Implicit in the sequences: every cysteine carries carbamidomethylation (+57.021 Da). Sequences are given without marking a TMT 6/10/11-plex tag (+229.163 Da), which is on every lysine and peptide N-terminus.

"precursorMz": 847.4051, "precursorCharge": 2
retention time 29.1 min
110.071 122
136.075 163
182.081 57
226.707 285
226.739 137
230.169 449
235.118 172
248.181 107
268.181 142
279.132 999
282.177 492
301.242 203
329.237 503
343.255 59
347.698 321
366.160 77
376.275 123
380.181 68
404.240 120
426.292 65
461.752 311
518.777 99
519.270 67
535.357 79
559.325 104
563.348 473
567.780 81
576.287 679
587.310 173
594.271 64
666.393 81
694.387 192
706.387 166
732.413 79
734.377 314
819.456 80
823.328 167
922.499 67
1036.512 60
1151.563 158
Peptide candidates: {"VPHMLDNDYTPY": "99%"}
Modified residues: only the fixed ones
Chemical formula: C74[13C]4H113N16[15N]O23S
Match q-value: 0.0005
Neutral mass: 1692.796 Da
Peptide ends: one end was not made by the enzyme
Fragment assignments: 110.071 imm(H), 136.075 imm(Y), 182.081 y1, 230.169 tag ion, 235.118 internal-PH, 279.132 y2, 301.242 a1, 329.237 b1, 366.160 internal-PHM, 380.181 y3, 426.292 b2, 461.752 b6^2+, 518.777 b7^2+, 519.270 b7^2+ isotope, 535.357 a3, 563.348 b3, 567.780 b8-NH3^2+, 576.287 b8^2+, 594.271 internal-PHMLD, 666.393 a4, 694.387 b4, 922.499 b6, 1151.563 b8

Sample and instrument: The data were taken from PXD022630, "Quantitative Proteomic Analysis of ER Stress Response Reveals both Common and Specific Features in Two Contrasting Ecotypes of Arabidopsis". Organism(s): Arabidopsis thaliana. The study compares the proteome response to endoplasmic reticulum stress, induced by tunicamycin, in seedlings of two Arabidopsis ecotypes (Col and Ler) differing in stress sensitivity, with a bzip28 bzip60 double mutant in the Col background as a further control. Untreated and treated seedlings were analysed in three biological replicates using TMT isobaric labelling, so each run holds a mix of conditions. The sample: material: whole seedlings. Enzymatic digestion was performed using trypsin. The spectra come from Q Exactive, and fragmentation was by HCD.